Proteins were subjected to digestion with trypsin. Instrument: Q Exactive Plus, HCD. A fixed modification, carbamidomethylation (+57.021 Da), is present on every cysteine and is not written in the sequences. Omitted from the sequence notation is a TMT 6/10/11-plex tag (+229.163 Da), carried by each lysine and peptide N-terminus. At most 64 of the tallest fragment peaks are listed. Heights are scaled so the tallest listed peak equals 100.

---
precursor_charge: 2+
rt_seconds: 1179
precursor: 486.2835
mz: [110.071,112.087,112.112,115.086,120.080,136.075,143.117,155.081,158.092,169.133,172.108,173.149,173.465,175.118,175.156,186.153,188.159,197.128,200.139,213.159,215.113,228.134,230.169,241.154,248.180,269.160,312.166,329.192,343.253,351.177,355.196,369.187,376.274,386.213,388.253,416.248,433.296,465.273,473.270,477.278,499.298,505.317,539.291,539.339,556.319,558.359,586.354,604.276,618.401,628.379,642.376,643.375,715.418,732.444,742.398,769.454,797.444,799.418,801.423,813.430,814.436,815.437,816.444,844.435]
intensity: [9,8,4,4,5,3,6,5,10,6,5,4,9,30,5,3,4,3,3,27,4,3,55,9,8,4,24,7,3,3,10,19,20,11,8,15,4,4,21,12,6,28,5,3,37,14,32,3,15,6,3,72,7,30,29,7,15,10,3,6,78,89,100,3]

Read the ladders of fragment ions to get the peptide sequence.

The uncharged mass of the precursor at m/z 486.2835 (2+) is 970.552 Da.

Reading the y ions from the C-terminus, with water plus a proton (19.018) as the start:
y1 175.118: +156.100 = R
y3 329.192: +154.074 = a gap that may be G + P (this step gives no order)
y4 386.213: +57.021 = G
y5 499.298: +113.085 = L/I
y6 556.319: +57.021 = G
From the last y ion up to MH+: 415.24 = W with the terminal +229.16

Take a proton (1.007) as the start and read the b series from the N-terminus:
b1 416.248: +415.241 = W with the terminal +229.16
b2 473.270: +57.022 = G
b3 586.354: +113.084 = L/I
b4 643.375: +57.021 = G
b6 797.444: +154.069 = a gap that may be G + P (this step gives no order)
Beyond the last b ion, up to the whole peptide (MH+, less water): 156.11 = R

The steps fix WGLG<gap 154.069>R, where a mass stands for residues that they leave open. Read L as L or I.

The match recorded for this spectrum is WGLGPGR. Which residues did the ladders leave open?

Gap 154.069 -> PG (154.074)
Peptide mass: 970.555 Da (calculated).

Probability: 99%
Assignments: {"b4": 643.375, "whole tag": 230.169, "y6": 556.319, "b3": 586.354, "y1": 175.118, "y3-NH3": 312.166, "b2": 473.270, "y4-NH3": 369.187, "b1": 416.248, "b6": 797.444, "a3": 558.359, "p-H2O++": 477.278, "y4": 386.213, "y1-NH3": 158.092, "imm. R-NH3": 112.087, "a1": 388.253, "y3": 329.192, "a6": 769.454, "y5": 499.298, "y6-NH3": 539.291, "y2-NH3": 215.113, "int. GLG": 228.134}